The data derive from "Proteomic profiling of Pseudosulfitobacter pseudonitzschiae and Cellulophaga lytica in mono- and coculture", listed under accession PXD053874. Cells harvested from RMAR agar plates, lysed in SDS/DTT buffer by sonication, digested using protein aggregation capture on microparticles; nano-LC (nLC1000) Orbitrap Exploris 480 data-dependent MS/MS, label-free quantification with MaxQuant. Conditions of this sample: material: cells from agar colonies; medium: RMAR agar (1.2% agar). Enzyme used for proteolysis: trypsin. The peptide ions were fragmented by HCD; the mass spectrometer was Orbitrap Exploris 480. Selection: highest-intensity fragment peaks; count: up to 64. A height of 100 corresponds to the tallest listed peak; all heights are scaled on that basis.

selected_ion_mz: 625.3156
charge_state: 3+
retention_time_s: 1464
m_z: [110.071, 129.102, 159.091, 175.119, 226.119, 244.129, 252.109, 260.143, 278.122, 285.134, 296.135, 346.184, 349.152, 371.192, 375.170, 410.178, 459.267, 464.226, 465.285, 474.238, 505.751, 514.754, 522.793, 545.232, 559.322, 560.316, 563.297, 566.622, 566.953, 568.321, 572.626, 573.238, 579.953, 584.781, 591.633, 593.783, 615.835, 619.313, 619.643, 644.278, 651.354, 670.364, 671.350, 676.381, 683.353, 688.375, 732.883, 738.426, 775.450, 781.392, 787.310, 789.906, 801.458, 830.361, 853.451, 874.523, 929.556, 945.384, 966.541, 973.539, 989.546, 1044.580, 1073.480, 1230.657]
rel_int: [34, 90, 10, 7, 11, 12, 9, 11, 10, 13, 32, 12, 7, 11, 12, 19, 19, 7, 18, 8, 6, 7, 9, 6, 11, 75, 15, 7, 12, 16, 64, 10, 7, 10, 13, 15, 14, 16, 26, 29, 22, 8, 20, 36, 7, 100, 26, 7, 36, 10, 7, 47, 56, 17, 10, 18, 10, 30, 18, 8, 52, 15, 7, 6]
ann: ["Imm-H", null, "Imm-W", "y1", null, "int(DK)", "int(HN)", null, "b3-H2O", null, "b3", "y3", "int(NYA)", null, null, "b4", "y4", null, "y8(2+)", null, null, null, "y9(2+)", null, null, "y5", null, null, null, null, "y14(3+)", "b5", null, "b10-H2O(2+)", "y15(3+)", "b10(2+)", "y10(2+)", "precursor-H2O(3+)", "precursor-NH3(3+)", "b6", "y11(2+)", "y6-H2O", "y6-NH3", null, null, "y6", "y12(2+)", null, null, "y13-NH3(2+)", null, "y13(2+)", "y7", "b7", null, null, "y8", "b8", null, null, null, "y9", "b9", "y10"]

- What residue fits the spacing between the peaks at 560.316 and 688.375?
  Here the gap is 128.059, a match for glutamine (Q) with its residue mass of 128.059.

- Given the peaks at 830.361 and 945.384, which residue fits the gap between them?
  Peak-to-peak difference 115.023; matches aspartate (D), residue mass 115.027.

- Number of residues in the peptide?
  A total of 16 residues.

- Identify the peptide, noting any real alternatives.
  TGHNYAWDKLQTINGR (firm, 99%)
Further peaks fit a co-eluting peptide: MKDVVIVSMAR [z=2] - b2 at 260.14; b3 at 375.17; y4 at 464.23; b4 at 474.24; y5 at 563.30; y6 at 676.38; y7 at 775.45; y8 at 874.52; y9 at 989.55